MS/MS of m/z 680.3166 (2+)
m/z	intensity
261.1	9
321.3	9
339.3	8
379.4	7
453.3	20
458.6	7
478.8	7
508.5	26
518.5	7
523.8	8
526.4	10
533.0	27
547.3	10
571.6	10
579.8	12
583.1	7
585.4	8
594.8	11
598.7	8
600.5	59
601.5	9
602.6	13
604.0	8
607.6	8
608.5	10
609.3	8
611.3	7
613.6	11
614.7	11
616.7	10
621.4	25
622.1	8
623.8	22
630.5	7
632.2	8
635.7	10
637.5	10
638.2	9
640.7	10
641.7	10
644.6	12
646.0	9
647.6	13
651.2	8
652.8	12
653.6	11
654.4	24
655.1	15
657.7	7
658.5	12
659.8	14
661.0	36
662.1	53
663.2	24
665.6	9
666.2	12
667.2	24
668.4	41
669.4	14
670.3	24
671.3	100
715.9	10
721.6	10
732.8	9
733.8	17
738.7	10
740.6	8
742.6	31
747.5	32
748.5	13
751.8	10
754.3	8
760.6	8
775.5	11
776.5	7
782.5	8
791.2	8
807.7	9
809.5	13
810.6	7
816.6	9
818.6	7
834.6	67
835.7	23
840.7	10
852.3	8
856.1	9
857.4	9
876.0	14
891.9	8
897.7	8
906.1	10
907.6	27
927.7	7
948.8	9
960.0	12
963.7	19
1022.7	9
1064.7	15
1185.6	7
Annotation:
- y2-NH3, 321.3
- b4-H2O, 379.4
- y3, 453.3
- b5-H2O, 508.5
- b5, 526.4
- y8^2+, 533.0
- y4, 600.5
- y4 iso1, 601.5
- p-H2O^2+, 671.3
- b7-H2O, 742.6
- y5, 747.5
- y5 iso1, 748.5
- b7, 760.6
- y6, 834.6
- y6 iso1, 835.7
- b8, 907.6
- y7, 963.7
- b9, 1022.7
- y8, 1064.7
- b10, 1185.6
Candidate sequences:
1. [Gln->pyro-Glu]-QAITESFFDYR (0.99)
Molecular formula: C63H86N14O20 | Monoisotopic mass: 1358.6143 Da | Bond coverage: 8 of 10 | Order taken from the database: Q1-I3

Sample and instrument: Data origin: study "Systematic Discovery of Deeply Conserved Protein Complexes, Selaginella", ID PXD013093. The sample under study is from Selaginella moellendorffii. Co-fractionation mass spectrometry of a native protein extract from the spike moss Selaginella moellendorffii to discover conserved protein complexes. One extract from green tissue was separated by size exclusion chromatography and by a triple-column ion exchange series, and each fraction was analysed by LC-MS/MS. The sample: run type: fraction series; material: green tissue; extract: native protein extract, size exclusion chromatography; fraction: SEC fraction 06. Protease used: trypsin. Measurements were performed with Orbitrap Fusion Lumos as the instrument. Fragments were measured at unit resolution, so match them within 0.5 m/z.